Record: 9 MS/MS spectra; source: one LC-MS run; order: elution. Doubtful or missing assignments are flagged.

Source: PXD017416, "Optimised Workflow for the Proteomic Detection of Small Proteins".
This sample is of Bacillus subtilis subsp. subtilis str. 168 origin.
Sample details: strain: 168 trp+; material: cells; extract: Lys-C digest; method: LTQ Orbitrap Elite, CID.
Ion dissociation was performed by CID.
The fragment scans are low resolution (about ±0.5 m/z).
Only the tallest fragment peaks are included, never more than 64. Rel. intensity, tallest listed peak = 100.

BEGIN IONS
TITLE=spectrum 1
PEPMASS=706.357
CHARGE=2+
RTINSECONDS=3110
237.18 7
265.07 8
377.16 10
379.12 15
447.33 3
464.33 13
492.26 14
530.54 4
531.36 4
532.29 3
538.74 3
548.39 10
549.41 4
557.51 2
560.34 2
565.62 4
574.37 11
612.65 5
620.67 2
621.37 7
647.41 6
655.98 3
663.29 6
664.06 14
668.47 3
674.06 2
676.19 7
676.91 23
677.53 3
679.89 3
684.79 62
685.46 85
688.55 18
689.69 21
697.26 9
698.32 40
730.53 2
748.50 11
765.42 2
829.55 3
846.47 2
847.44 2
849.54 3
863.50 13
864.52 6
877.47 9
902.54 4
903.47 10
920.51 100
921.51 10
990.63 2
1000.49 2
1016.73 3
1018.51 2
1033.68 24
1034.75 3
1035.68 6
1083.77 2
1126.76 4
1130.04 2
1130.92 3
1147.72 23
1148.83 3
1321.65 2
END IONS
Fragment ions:
ion	m/z
y(3) +TEK	377.16
y(4) +K[Carbamyl]	548.39
y(6) +TV	748.50
y(7) +D	863.50
y(8) +G	920.51
y(9) +I	1033.68
y(10) +N	1147.72
y(10)^2+	574.37
y(11)^2+ +Y	655.98
b(2) +TY	265.07
b(3) +N	379.12
b(4) +I	492.26
b(7) +GDT	765.42
b(9) +VK[Carbamyl]	1035.68
y(6)-H2O	730.53
y(8)-H2O	902.54
y(8)-NH3	903.47
b(8)-NH3	847.44
b(9)-NH3	1018.51
a(2)	237.18
a(4)	464.33
prec-H2O^2+	697.26
prec-NH3^2+	698.32
y(8) isotope	921.51
y(9) isotope	1034.75
y(10) isotope	1148.83
Top candidate: TYNIGDTVK[Carbamyl]TEK (90%)
Cleavages seen: 9 of 11 | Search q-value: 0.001

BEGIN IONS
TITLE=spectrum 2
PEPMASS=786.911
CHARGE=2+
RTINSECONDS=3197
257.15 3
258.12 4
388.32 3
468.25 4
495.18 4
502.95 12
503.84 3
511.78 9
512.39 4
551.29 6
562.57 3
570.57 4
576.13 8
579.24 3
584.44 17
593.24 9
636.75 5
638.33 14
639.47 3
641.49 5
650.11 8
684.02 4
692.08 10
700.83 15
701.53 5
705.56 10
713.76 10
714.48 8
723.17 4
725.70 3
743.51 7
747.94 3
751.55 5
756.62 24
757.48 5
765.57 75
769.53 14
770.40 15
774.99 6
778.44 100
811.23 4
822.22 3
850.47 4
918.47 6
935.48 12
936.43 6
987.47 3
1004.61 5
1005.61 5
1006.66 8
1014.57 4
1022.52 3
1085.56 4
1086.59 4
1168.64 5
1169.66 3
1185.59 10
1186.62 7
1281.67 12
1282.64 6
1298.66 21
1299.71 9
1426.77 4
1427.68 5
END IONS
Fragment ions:
ion	m/z
y(3) +IQK	388.32
y(4) +Y	551.29
y(5) +S	638.33
y(6) +L	751.55
y(7) +V	850.47
y(8) +R	1006.66
y(11)^2+ +QHE	700.83
b(7)	935.48
b(8) +S	1022.52
b(8)^2+	511.78
b(9) +Y	1185.59
b(9)^2+	593.24
b(10) +I	1298.66
b(10)^2+	650.11
b(11) +Q	1426.77
y(2)-H2O	257.15
y(2)-NH3	258.12
y(11)-H2O^2+	692.08
b(7)-NH3	918.47
b(8)-H2O	1004.61
b(8)-H2O^2+	502.95
b(9)-NH3	1168.64
b(9)-H2O^2+	584.44
b(10)-NH3	1281.67
y(5) isotope	639.47
b(7) isotope	936.43
b(9)-NH3 isotope	1169.66
b(9) isotope	1186.62
b(10)-NH3 isotope	1282.64
b(10) isotope	1299.71
b(11) isotope	1427.68
Top candidate: [Carbamyl]-EQHERVLSYIQK (90%)
Cleavages seen: 9 of 11 | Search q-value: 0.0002

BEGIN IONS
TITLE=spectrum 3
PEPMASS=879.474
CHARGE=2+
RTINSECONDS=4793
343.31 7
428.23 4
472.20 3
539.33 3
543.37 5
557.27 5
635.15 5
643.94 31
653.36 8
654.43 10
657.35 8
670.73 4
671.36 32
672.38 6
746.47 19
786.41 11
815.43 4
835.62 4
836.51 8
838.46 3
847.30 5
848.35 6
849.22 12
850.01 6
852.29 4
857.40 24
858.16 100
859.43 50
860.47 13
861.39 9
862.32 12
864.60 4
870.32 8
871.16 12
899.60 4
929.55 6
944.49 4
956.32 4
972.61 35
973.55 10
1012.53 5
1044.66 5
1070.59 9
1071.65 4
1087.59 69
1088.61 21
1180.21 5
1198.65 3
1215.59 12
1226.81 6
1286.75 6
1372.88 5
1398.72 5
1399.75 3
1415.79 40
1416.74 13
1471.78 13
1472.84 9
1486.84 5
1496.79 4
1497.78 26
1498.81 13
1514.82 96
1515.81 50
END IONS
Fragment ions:
ion	m/z
y(3) +VPK	343.31
y(4) +E	472.20
y(5) +A	543.37
y(6) +Q	671.36
y(7) +D	786.41
y(8) +L	899.60
y(9) +I	1012.53
y(11) +TL	1226.81
b(7)	746.47
b(8) +I	859.43
b(9) +L	972.61
b(10) +D	1087.59
b(11) +Q	1215.59
b(12) +A	1286.75
b(12)^2+	643.94
b(13) +E	1415.79
b(14) +V	1514.82
y(6)-H2O	653.36
y(6)-NH3	654.43
b(10)-NH3	1070.59
b(11)-NH3	1198.65
b(13)-NH3	1398.72
b(14)-H2O	1496.79
b(14)-NH3	1497.78
a(9)	944.49
a(14)	1486.84
y(6) isotope	672.38
b(8) isotope	860.47
b(9) isotope	973.55
b(10)-NH3 isotope	1071.65
b(10) isotope	1088.61
b(13)-NH3 isotope	1399.75
b(13) isotope	1416.74
b(14)-NH3 isotope	1498.81
b(14) isotope	1515.81
Top candidate: [Carbamyl]-GSSTRTLILDQAEVPK (80%); alternatively something else (20%)

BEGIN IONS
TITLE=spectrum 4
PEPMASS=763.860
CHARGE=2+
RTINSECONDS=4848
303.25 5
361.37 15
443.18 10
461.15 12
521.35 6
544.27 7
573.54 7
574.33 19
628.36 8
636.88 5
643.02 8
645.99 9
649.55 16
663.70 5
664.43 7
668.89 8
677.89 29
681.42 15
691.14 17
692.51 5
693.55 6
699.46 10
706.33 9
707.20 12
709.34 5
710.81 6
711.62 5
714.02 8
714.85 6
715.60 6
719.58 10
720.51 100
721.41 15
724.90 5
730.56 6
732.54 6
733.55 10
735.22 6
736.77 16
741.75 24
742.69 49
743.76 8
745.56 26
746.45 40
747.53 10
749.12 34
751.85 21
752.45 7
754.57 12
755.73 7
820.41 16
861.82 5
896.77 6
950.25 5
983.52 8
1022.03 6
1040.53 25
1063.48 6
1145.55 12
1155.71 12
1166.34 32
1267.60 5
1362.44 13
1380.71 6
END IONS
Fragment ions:
ion	m/z
y(3) +TIK	361.37
y(6) +C[Carbamidomethyl]GI	691.14
y(7) +E	820.41
y(8) +Y	983.52
y(9) +G	1040.53
y(11)^2+ +SQ	628.36
y(12)^2+ +V	677.89
b(5)	544.27
b(6) +Y	707.20
b(10)	1166.34
b(11) +T	1267.60
b(12) +I	1380.71
b(12)-H2O	1362.44
prec-H2O^2+	754.57
Top candidate: [Carbamyl]-EVSQGYEC[Carbamidomethyl]GITIK (85%); alternatively something else (15%)
Cleavages seen: 9 of 12 | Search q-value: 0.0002

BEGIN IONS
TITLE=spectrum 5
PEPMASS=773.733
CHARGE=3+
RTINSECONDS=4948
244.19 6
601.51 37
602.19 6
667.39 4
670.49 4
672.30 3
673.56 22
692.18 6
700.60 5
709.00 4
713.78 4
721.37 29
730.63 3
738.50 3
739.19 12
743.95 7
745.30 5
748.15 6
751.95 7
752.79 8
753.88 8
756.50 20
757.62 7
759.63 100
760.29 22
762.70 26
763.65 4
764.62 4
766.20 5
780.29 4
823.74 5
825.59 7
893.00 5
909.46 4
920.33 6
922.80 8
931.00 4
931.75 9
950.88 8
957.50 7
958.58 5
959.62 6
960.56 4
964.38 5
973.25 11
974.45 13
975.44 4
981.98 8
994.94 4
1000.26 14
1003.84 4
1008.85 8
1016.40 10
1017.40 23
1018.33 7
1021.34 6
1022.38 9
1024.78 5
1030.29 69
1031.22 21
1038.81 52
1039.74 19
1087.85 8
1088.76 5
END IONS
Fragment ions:
ion	m/z
y(2) +PK	244.19
y(6)	670.49
y(8) +YS	920.33
y(12)^2+	673.56
y(16)^3+	601.51
y(18)^2+ +VD	1008.85
b(8)	974.45
b(12)^2+	700.60
b(14)^2+ +YS	825.59
b(16)^2+ +PN	931.00
b(18)^2+ +TN	1038.81
b(8)-NH3	957.50
b(8)-NH3 isotope	958.58
b(8) isotope	975.44
Top candidate: [Carbamyl]-FIVDRNGEIVGRYSPNTNPK (35%); alternatively something else (65%)

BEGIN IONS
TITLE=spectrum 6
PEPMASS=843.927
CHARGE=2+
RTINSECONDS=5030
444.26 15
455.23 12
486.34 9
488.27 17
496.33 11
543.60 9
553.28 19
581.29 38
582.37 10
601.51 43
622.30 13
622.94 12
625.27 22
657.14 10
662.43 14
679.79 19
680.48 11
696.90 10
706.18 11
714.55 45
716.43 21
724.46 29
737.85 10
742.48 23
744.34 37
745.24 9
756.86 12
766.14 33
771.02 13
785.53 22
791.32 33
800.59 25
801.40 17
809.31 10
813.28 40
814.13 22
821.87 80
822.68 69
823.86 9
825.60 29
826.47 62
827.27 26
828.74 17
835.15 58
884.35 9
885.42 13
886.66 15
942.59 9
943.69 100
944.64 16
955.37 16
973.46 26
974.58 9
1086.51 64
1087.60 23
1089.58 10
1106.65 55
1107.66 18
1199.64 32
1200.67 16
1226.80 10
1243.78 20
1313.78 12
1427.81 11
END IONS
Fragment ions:
ion	m/z
y(4)	488.27
y(5) +L	601.51
y(6) +I	714.55
y(7) +A	785.53
y(8) +T	886.66
y(9) +G	943.69
y(10) +Y	1106.65
y(11) +H	1243.78
y(14)^2+ +GDD	766.14
b(4)	444.26
b(5) +H	581.29
b(6) +Y	744.34
b(9) +GTA	973.46
b(10) +I	1086.51
b(11) +L	1199.64
b(12) +N	1313.78
b(13) +N	1427.81
b(8)-H2O	884.35
b(9)-H2O	955.37
a(5)	553.28
a(6)	716.43
prec-H2O^2+	835.15
b(5) isotope	582.37
b(6) isotope	745.24
y(9) isotope	944.64
b(9) isotope	974.58
b(10) isotope	1087.60
y(10) isotope	1107.66
b(11) isotope	1200.67
Top candidate: [Carbamidomethyl]-VGDDHYGTAILNNLK (90%)
Cleavages seen: 11 of 14 | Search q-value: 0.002

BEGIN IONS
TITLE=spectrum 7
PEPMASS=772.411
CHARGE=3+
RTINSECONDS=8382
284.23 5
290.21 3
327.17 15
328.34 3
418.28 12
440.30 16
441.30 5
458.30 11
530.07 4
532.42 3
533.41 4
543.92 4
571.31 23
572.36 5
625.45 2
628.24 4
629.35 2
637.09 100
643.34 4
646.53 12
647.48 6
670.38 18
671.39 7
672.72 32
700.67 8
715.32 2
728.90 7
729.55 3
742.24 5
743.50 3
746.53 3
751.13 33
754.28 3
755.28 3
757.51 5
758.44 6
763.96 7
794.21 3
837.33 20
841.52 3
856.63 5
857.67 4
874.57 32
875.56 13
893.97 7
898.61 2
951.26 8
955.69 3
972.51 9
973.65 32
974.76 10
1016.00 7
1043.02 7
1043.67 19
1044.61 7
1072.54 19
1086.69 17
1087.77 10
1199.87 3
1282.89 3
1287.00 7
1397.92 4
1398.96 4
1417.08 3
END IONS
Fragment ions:
ion	m/z
y(12)^2+	637.09
y(13)^2+ +A	672.72
y(14)^2+ +L	728.90
y(18)^2+	951.26
y(20)^2+ +IE	1072.54
b(4)	530.07
b(8)	972.51
b(9) +A	1043.67
y(16)^2+ or b(15)^2+	837.33
b(9) isotope	1044.61
Top candidate: [Carbamyl]-EIEDISELAPLHNPANIVGIK (85%); alternatively something else (15%)
Cleavages seen: 6 of 20 | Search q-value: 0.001

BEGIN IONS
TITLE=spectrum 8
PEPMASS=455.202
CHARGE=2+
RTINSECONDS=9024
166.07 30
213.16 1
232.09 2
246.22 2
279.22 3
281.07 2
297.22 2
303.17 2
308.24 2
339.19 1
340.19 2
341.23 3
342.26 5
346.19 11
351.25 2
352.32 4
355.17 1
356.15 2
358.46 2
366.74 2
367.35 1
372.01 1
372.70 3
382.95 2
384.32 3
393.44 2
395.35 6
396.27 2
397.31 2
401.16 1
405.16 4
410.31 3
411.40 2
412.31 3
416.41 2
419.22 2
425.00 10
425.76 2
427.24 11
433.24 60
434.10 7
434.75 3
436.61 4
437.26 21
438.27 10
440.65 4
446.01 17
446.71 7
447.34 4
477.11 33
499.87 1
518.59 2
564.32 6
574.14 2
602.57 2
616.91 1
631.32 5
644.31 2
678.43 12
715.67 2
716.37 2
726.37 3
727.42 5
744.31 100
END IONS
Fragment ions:
ion	m/z
y(1) +F	166.07
y(2) +L	279.22
y(4) +PG	433.24
y(5) +M	564.32
y(6) +N	678.43
b(2) +[Carbamyl]-GM	232.09
b(3) +N	346.19
b(4) +M	477.11
b(6) +PG	631.32
b(7) +L	744.31
b(7)-H2O	726.37
a(7)	716.37
prec-H2O^2+	446.01
y(4) isotope	434.10
Top candidate: [Carbamyl]-GMNMPGLF (85%); alternatively something else (15%)
Cleavages seen: 5 of 7 | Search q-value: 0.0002

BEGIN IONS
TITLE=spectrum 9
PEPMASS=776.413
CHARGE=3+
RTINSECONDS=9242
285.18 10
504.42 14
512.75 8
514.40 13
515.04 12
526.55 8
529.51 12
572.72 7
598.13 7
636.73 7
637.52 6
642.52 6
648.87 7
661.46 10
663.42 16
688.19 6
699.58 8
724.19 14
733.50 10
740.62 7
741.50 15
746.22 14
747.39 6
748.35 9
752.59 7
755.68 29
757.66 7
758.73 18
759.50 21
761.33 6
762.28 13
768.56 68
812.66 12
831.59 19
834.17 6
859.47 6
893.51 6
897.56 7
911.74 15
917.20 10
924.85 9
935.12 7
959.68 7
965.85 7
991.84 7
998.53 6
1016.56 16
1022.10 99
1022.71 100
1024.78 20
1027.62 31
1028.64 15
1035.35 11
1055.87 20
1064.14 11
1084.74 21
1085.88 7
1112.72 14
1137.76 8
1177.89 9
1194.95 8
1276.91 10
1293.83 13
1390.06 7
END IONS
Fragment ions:
ion	m/z
y(7)	661.46
y(9) +GL	831.59
y(11) +PV	1027.62
y(11)^2+	514.40
y(12) +G	1084.74
y(22)^2+	1022.10
b(2) +[Carbamyl]-LQ	285.18
b(11)	1112.72
b(14)^2+ +MGP	699.58
b(17)^2+ +VGL	834.17
b(19)^2+ +MA	935.12
b(22)^2+ +VAA	1055.87
b(16)-H2O^2+	768.56
y(11) isotope	1028.64
y(12) isotope	1085.88
Top candidate: [Carbamyl]-LQPGSTIAIMGMGPVGLMAVAAAK (85%); alternatively something else (15%)
Cleavages seen: 9 of 23 | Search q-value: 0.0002